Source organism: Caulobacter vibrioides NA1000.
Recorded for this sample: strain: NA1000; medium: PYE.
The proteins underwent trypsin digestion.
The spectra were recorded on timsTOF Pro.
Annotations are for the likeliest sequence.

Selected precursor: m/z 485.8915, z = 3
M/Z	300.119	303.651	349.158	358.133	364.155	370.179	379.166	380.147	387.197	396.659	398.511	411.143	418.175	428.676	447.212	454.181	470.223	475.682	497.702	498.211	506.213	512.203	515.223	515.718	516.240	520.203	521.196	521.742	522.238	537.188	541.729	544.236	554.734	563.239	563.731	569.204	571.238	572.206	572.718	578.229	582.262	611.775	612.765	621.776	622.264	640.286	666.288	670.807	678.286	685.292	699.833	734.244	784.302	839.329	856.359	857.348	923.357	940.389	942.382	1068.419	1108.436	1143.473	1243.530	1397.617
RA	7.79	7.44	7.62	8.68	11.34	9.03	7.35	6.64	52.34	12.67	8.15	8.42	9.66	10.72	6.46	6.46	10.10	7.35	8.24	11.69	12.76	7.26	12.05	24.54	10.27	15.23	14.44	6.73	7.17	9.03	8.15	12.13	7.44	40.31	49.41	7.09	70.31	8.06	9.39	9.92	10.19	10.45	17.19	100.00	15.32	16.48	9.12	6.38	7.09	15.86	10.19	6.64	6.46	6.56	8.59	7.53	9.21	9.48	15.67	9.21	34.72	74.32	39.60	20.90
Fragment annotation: 370.179 y3-NH3, 387.197 y3, 506.213 y8-H2O++, 515.223 y8++, 516.240 y4, 563.239 y9-H2O++, 563.731 y9-NH3++, 572.206 int. FD(+23.96)RE, 612.765 y10-H2O++, 621.776 y10++, 699.833 y12++, 940.389 y7-H2O, 1143.473 y9
Match: GGVVNAFDREPDR with an aluminium ion in place of three protons (+23.958 Da) (unlocalised) 0.90
From protein: TonB-dependent outer membrane receptor ChvT (chvT, A0A0H3CCA6)
Location: 1056-1068